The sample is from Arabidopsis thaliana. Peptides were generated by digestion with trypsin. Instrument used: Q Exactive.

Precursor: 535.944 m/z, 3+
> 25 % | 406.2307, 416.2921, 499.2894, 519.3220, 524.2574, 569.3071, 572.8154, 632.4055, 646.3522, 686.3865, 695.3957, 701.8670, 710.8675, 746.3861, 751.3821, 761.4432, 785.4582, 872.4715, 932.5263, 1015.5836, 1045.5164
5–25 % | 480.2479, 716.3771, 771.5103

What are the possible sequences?
1. NAEFEEDKNLGLVK, probability 0.99

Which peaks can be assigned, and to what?
416.2921	y4
771.5103	y7
1015.5836	y9
572.8154	y10++
646.3522	y11++
710.8675	y12++
746.3861	y13++
499.2894	y9-H2O++
701.8670	y12-H2O++
Looks chimeric with: TNKPQFQEIIASTK/3 at m/z 535.63, with y4 406.2307, b5 569.3071, b6 716.3771, y7 761.4432